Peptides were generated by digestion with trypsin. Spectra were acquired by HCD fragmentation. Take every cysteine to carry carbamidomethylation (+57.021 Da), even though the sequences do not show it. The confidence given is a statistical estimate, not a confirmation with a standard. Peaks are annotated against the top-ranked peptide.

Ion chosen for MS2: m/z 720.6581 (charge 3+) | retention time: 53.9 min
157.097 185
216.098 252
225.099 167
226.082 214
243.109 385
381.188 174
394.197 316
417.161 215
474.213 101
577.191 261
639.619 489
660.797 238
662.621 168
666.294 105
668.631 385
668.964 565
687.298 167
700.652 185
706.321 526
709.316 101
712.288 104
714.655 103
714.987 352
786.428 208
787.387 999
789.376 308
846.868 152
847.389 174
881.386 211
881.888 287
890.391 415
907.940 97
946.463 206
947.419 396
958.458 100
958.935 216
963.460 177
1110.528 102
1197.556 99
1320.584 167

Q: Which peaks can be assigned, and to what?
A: 157.097 (b1), 225.099 (SH internal), 243.109 (NQ internal), 381.188 (b3), 394.197 (y6(2+)), 474.213 (y7(2+)), 639.619 (y15(3+)), 660.797 (y10(2+)), 668.631 (y16(3+)), 668.964 (y16(3+) isotope), 687.298 (b11(2+)), 712.288 (b6), 714.655 (precursor-H2O(3+)), 714.987 (precursor-NH3(3+)), 787.387 (y6), 789.376 (y12(2+)), 846.868 (y13(2+)), 881.386 (y14-H2O(2+)), 881.888 (y14-NH3(2+)), 890.391 (y14(2+)), 947.419 (y7), 958.935 (y15(2+)), 1320.584 (y10)

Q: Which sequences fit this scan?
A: (+43.01)-LSHSDEKPFECPICNQR
Match confidence: confident